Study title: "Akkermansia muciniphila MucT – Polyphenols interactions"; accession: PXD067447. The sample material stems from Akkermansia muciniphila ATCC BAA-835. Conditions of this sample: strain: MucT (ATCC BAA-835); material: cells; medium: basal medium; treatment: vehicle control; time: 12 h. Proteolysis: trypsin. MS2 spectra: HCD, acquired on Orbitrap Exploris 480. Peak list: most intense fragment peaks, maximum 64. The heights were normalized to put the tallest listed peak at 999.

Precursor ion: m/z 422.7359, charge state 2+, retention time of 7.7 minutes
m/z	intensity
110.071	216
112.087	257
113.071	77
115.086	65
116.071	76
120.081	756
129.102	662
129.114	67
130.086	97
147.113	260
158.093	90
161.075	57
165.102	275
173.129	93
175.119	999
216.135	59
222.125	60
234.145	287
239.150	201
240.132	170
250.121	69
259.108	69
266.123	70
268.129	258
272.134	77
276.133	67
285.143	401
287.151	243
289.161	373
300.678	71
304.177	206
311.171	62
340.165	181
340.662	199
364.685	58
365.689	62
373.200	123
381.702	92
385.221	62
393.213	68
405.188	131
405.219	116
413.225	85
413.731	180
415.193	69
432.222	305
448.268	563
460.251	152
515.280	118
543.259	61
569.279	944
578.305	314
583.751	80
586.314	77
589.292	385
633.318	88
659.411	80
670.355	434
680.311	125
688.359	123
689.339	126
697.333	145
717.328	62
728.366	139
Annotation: y1 (175.119); y4 (460.251); y5 (589.292); y6^2+ (373.200); b3 (385.221); b6 (670.355); y1-NH3 (158.093); y2-H2O (272.134); y6-NH3 (728.366); y6-NH3^2+ (364.685); b2-NH3 (239.150); prec-H2O^2+ (413.731); Imm-R-NH3 (112.087); Imm-R (129.114)
Putative IDs:
1) VREIGDR | fairly high
Modifications: none
Explained intensity: 26%
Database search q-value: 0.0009
Protein: Serine--tRNA ligase (serS, B2UPP6)
Stretches of unproven order: I4-D6